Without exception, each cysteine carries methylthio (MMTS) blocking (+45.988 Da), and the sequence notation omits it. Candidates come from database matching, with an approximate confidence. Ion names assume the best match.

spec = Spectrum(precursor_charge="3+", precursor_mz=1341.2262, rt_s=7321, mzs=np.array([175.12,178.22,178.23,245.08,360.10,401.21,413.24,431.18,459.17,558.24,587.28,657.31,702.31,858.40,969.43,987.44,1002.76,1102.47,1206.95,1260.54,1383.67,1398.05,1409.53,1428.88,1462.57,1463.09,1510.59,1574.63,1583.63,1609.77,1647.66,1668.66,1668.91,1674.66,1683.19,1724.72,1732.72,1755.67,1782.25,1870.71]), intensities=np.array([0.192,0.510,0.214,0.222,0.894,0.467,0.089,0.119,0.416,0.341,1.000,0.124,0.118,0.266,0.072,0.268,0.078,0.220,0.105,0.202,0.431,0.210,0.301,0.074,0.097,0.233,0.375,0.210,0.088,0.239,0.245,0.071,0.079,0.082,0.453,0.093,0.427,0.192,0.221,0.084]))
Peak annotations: [(175.12, "y1 +R"), (401.21, "y3 +PE"), (587.28, "y5 +GE"), (702.31, "y6 +D"), (858.40, "y8 +GV"), (987.44, "y9 +E"), (1102.47, "y10 +D"), (1260.54, "y12 +SA"), (1409.53, "y13 +C"), (1510.59, "y14 +T"), (1668.66, "y16 +SA"), (1755.67, "y17 +S"), (1870.71, "y18 +D"), (1206.95, "y23^2"), (1398.05, "y26^2 +RPE"), (1462.57, "y27^2 +E"), (1647.66, "y30^2 +EQI"), (1683.19, "y31^2 +A"), (1732.72, "y32^2 +V"), (1782.25, "y33^2 +V"), (245.08, "b2 +DE"), (360.10, "b3 +D"), (459.17, "b4 +V"), (558.24, "b5 +V"), (657.31, "b6 +V"), (1383.67, "b12"), (1609.77, "b14 +PE"), (969.43, "y9-18"), (1574.63, "y29-17^2"), (1674.66, "y31-17^2"), (431.18, "a4"), (413.24, "DVVV internal"), (1463.09, "y27^2+i")]
Candidate peptides:
1. DEDVVVAEQIERPEPQSDDDSSATCSADEGVDGEPER, 0.99
PTMs: only the fixed ones
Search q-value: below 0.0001
Taxon: Mus musculus
Observed mass: 4020.657 Da

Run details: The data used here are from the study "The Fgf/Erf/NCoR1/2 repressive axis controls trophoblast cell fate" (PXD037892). Organism: Mus musculus. Experimental condition: strain: TSGFP trophoblast stem cell line; material: trophoblast stem cells; genotype: Tbl1x-3xFlag overexpression; treatment: PD0325901; dose: 3 µM; extract: anti-FLAG co-immunoprecipitation of nuclear extract, on-bead digest; method: Orbitrap Fusion Lumos. Digestion protease: trypsin. Fragmentation used: HCD.